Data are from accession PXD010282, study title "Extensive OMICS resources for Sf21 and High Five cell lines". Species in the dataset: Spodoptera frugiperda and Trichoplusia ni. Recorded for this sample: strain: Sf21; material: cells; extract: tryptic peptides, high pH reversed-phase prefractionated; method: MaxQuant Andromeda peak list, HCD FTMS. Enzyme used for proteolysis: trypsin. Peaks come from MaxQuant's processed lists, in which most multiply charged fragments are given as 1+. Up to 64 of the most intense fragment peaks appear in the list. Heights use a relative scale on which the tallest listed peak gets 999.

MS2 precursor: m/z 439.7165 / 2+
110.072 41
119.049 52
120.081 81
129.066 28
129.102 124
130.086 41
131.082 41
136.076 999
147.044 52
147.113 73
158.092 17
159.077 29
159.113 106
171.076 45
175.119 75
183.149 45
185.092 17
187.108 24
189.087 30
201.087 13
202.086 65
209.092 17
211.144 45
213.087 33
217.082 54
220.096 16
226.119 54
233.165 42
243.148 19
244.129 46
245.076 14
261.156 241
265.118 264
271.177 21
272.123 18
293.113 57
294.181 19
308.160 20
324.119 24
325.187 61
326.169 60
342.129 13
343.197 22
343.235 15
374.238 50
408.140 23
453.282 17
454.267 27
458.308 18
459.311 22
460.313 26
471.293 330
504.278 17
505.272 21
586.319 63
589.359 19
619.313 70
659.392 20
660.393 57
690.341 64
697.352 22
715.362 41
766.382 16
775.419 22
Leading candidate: YEDPLNK (0.99)
Modified residues: none; Mass error: +0.3 ppm; Intensity explained: 68%; Bonds covered: 6 of 6
Matched peaks: y1+ 147.113 | y2+ 261.156 | y3+ 374.238 | y4+ 471.293 | y5+ 586.319 | y6+ 715.362 | b2+ 293.113 | b3+ 408.140 | y1-H2O+ 129.102 | y1-NH3+ 130.086 | y2-NH3+ 244.129 | y4-H2O+ 453.282 | y4-NH3+ 454.267 | y6-H2O+ 697.352 | a2+ 265.118 | internal PL-CO 183.149 | internal DP-CO 185.092 | internal PL 211.144 | internal DP 213.087 | internal ED-CO 217.082 | internal ED 245.076 | internal EDP-H2O 324.119 | internal PLN 325.187 | internal DPL 326.169 | internal EDP 342.129 | imm Y 136.076